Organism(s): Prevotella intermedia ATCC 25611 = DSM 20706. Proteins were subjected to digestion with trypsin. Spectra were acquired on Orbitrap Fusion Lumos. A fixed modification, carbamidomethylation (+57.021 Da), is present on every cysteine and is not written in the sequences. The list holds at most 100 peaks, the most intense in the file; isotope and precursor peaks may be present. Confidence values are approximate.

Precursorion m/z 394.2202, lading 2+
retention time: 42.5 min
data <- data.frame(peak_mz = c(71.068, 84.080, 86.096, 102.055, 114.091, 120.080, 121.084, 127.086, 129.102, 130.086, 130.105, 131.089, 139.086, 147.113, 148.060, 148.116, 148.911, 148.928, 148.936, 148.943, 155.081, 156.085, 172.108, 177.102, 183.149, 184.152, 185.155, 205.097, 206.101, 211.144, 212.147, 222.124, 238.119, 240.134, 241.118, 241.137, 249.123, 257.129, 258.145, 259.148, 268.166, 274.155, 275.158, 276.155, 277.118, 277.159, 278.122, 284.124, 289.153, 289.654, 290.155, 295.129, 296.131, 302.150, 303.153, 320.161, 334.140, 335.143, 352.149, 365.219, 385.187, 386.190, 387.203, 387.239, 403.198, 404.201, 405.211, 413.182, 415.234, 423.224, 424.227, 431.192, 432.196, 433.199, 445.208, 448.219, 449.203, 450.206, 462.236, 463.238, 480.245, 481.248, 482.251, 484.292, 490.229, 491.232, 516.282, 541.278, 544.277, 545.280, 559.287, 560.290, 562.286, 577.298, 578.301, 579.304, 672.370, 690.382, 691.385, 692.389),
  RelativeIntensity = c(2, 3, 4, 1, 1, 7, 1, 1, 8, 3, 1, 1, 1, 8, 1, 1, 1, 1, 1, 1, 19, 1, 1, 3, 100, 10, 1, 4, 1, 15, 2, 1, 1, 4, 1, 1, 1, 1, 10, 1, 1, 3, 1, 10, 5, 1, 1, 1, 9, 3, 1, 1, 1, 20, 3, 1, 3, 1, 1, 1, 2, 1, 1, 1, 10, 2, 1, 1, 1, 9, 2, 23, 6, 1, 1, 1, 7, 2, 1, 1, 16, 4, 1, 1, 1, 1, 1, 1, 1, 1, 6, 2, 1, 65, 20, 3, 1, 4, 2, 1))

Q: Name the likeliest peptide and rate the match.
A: PLPGFEK
Confidence: 0.99

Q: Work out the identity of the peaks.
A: y_1 147.113, y_2 276.155, y_3 423.224, y_4 480.245, y_5 577.298, y_5(2+) 289.153, y_6 690.382, b_2 211.144, b_4 365.219, y_1-H2O 129.102, y_1-NH3 130.086, y_2-H2O 258.145, y_3-H2O 405.211, y_4-H2O 462.236, y_5-H2O 559.287, y_6-H2O 672.370, a_2 183.149, int(PG-CO) 127.086, int(PG) 155.081, int(GF-CO) 177.102, int(GF) 205.097, int(FE-CO) 249.123, int(LPG) 268.166, int(FE) 277.118, int(PGF) 302.150, int(GFE) 334.140, int(LPGF) 415.234, int(PGFE) 431.192, imm. K-NH3 84.080, imm. L/I 86.096, imm. E 102.055, imm. F 120.080, imm. F iso1 121.084, y_1-H2O iso1 130.105, y_1-NH3 iso1 131.089, y_1 iso1 148.116, int(PG) iso1 156.085, a_2 iso1 184.152, a_2 iso2 185.155, int(GF) iso1 206.101, b_2 iso1 212.147, y_2-H2O iso1 259.148, y_2 iso1 277.159, int(FE) iso1 278.122, y_5(2+) iso1 289.654, y_5(2+) iso2 290.155, int(PGF) iso1 303.153, int(GFE) iso1 335.143, y_3 iso1 424.227, int(PGFE) iso1 432.196, int(PGFE) iso2 433.199, y_4-H2O iso1 463.238, y_4 iso1 481.248, y_4 iso2 482.251, y_5-H2O iso1 560.290, y_5 iso1 578.301, y_5 iso2 579.304, y_6 iso1 691.385, y_6 iso2 692.389

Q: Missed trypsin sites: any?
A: Zero.

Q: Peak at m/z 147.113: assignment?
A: The ion y_1 gives the peak at m/z 147.113; it corresponds to the last residue (K), charge 1+.

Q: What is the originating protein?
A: TonB-dependent receptor (CTM58_08615, A0A2M8TW07), residues 86 to 92 (not unique: other genes encoding it, 12).